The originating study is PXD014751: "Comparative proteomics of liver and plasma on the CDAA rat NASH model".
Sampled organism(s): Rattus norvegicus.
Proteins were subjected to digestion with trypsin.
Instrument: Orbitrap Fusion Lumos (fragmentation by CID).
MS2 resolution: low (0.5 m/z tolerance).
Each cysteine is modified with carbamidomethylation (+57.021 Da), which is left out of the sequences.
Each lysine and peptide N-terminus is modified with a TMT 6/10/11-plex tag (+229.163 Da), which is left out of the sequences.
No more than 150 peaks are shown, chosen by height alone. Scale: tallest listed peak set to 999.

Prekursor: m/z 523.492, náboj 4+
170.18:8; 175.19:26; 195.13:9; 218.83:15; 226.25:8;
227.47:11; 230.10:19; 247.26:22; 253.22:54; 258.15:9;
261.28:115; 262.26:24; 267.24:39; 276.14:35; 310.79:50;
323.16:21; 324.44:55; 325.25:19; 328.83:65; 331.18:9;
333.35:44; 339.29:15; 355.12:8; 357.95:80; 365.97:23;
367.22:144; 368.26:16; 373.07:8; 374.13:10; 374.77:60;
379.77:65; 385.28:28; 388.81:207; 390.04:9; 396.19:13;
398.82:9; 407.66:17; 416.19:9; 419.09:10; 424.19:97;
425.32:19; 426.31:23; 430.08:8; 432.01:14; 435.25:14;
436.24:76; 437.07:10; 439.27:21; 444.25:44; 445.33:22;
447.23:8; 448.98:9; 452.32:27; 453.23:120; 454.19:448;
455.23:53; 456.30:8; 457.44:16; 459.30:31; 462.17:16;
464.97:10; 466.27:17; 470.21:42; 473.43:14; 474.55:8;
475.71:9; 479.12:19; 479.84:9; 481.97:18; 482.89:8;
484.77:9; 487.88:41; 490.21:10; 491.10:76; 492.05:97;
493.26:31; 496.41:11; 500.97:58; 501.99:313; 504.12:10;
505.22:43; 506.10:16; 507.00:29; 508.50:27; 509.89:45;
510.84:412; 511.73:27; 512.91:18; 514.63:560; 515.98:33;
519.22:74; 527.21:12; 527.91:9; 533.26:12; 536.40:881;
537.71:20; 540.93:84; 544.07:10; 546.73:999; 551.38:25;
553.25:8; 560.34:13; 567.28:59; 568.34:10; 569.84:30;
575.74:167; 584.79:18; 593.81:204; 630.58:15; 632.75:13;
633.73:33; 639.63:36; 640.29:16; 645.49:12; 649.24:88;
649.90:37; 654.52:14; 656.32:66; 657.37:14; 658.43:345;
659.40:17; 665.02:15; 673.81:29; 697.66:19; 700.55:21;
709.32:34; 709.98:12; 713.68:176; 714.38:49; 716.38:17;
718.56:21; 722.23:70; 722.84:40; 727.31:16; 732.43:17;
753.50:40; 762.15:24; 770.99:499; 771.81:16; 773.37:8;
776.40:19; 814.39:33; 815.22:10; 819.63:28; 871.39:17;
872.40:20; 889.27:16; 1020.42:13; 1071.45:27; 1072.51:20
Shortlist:
1. HSPPQEDPCSAHGSAER: 0.99
PTMs: only the fixed ones | Matched intensity: 63% | Bonds covered: 10 of 16 | Protein match: Sphingomyelin phosphodiesterase 2 (Smpd2, Q9ET64) | Protein positions: 283-299 | Organism: Rattus norvegicus | Observed mass: 2089.939 Da | Residues whose order the peaks leave open: P4-Q5, S10-A11, H12-E16
Annotated peaks: 175.19: y(1), 656.32: y(6), 814.39: y(8), 487.88: y(9)^2, 1071.45: y(10), 536.40: y(10)^2, 593.81: y(11)^2, 658.43: y(12)^2, 770.99: y(14)^2, 514.63: y(14)^3, 546.73: y(15)^3, 575.74: y(16)^3, 367.22: b(1), 454.19: b(2), 551.38: b(3), 388.81: b(5)^2, 453.23: b(6)^2, 510.84: b(7)^2, 649.24: y(12)-18^2, 436.24: b(2)-18, 426.31: a(2), 540.93: y(15)-18^3 or y(15)-17^3, 713.68: y(13)-18^2 or y(13)-17^2, 368.26: b(1) 13C, 437.07: b(2)-18 13C, 455.23: b(2) 13C, 657.37: y(6) 13C, 815.22: y(8) 13C, 1072.51: y(10) 13C